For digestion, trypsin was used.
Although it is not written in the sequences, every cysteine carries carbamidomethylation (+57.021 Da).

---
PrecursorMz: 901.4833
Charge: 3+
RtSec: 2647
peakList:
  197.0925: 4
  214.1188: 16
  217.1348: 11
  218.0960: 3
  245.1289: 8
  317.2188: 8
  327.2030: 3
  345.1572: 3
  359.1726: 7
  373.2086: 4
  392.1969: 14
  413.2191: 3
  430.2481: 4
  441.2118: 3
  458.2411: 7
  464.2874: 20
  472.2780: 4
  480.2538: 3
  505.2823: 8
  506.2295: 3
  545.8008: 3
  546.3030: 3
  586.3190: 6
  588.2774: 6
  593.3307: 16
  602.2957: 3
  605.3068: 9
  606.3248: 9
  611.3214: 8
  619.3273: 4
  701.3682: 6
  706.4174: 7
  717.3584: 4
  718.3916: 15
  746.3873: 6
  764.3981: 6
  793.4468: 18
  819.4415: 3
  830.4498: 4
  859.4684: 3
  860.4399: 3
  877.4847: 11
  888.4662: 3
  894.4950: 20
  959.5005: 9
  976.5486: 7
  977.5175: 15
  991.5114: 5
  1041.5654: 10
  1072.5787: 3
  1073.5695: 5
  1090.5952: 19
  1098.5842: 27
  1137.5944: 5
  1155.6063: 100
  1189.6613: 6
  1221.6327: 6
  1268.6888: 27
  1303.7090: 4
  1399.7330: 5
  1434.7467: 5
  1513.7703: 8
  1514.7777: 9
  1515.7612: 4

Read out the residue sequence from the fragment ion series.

The precursor, m/z 901.4833 with charge state 3+, has neutral mass 2701.428 Da.

y series, reading in from the C-terminus, initial value water plus a proton (19.018):
y? 317.2188: +298.2010 = a gap (residues unknown)
y? 464.2874: +147.0686 = F
y? 593.3307: +129.0433 = E
y? 706.4174: +113.0867 = L/I
y? 793.4468: +87.0294 = S
y? 894.4950: +101.0482 = T
y? 1041.5654: +147.0704 = F
y? 1098.5842: +57.0188 = G
y? 1155.6063: +57.0221 = G
y? 1268.6888: +113.0825 = L/I
y? 1399.7330: +131.0442 = M
y? 1513.7703: +114.0373 = N
The last y ion falls 1188.67 short of MH+, which corresponds to a gap (residues unknown)

Take a proton (1.007) as the start and read the b series from the N-terminus:
b2 214.1188: +213.1115 = a gap that may be G + R, or N + V (this step gives no order)
b4 458.2411: +244.1223 = a gap that may be F + P, or L/I + M (this step gives no order)
b5 605.3068: +147.0657 = F
b6 718.3916: +113.0848 = L/I
b7 819.4415: +101.0499 = T
b9 977.5175: +158.0760 = a gap that may be A + S, or G + T (this step gives no order)
b10 1090.5952: +113.0777 = L/I
b11 1189.6613: +99.0661 = V
b12 1303.7090: +114.0477 = N
b13 1434.7467: +131.0377 = M

That gives <213.1115><244.1223>FLT<158.0760>LVNMLGGFTSLEF<298.2010>; these steps do not settle the rest. Mass does not tell L from I, so L stands for either.

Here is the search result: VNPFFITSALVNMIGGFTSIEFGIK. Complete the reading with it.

213.1115: VN, 213.111 by calculation
244.1223: PF, 244.121 by calculation
158.0760: SA, 158.069 by calculation
298.2010: GIK, 298.200 by calculation
The whole peptide comes to 2701.419 Da, against 2701.428 measured.

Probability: 0.99
Annotation: 1155.6063: y11 | 1098.5842: y10 | 1268.6888: y12 | 464.2874: y4 | 894.4950: y8 | 1090.5952: b10 | 793.4468: y7 | 214.1188: b2 | 593.3307: y5 | 718.3916: b6 | 977.5175: b9 | 392.1969: int. PFF | 217.1348: int. PF-CO | 1041.5654: y9 | 1514.7777: y14 isotope | 605.3068: b5 | 959.5005: b9-H2O | 1513.7703: y14 | 317.2188: y3 | 245.1289: int. PF | 505.2823: int. PFFI | 706.4174: y6 | 458.2411: b4 | 359.1726: int. NPF | 588.2774: b5-NH3 | 701.3682: b6-NH3 | 1189.6613: b11 | 1434.7467: b13 | 1073.5695: b10-NH3 | 1399.7330: y13 | 1137.5944: y11-H2O | 197.0925: b2-NH3 | 1303.7090: b12 | 830.4498: y23³⁺ | 373.2086: int. ITSA | 430.2481: a4 | 327.2030: int. LVN | 441.2118: b4-NH3 | 819.4415: b7 | 888.4662: b8-H2O | 345.1572: int. VNM | 1072.5787: b10-H2O